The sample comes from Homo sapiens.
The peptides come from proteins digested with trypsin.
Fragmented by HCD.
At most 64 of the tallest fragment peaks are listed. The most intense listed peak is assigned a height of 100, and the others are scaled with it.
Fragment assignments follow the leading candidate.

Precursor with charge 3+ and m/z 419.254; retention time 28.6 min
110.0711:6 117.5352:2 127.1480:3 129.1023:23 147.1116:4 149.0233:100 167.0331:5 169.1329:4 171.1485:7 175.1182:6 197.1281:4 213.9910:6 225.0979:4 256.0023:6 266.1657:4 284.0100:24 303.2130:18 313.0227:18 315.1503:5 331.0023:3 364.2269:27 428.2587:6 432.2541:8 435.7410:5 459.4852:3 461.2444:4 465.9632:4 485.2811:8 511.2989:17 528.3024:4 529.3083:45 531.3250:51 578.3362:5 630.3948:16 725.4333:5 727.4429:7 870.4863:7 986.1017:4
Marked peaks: y4 (531.3250); b5 (529.3083); y6++ (364.2269); y2 (303.2130); b5-H2O (511.2989); y5 (630.3948); y3 (432.2541); y6 (727.4429); y1 (175.1182); b4 (428.2587); b7 (725.4333); internal PV-CO (169.1329); internal PV (197.1281); y4++ (266.1657)
Candidate: RALSTPVVEKR - 0.99
PTMs: none
Elemental formula: C54H98N18O16
Theoretical neutral mass: 1254.7408 Da
Share of listed intensity explained: 46%
Backbone bonds with an ion: 7 of 10
Organism: Homo sapiens
Measured neutral mass: 1254.740 Da